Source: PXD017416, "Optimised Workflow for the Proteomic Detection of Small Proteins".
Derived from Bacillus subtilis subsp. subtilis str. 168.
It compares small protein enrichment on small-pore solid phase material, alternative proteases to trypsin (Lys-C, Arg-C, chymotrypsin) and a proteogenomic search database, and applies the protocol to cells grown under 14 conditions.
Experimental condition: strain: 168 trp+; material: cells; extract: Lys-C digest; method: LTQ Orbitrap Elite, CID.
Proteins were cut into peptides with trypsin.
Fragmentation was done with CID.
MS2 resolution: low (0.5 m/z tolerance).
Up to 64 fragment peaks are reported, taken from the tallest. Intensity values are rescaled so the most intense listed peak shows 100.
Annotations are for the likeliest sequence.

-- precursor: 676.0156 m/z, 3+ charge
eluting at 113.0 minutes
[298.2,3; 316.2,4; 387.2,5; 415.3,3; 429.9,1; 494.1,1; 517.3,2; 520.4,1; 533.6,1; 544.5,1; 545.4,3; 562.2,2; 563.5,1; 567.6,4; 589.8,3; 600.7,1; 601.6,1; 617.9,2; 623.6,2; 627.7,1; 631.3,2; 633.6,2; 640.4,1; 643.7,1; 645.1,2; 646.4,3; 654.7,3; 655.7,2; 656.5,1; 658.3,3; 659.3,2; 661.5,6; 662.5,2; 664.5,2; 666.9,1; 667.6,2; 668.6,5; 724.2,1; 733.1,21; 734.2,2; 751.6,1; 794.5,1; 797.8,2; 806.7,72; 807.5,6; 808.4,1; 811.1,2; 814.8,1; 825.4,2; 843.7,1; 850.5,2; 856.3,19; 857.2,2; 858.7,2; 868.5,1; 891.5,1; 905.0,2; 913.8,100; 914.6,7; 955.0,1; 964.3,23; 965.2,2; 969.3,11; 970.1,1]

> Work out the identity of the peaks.
- y(5), 646.4
- y(10)++, 567.6
- y(11)++, 617.9
- y(12)++, 668.6
- y(13)++, 733.1
- y(14)++, 806.7
- y(15)++, 856.3
- y(16)++, 913.8
- y(17)++, 964.3
- b(3), 316.2
- b(4), 415.3
- b(5), 562.2
- b(3)-H2O, 298.2

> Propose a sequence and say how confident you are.
* VTDVFETTFGAPDMRLVK: very high, 99%

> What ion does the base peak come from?
The m/z 913.8 peak is y(16)++, meaning the last 16 residues (DVFETTFGAPDMRLVK), charge 2+.

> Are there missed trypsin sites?
Yes: after R15 (1 in all).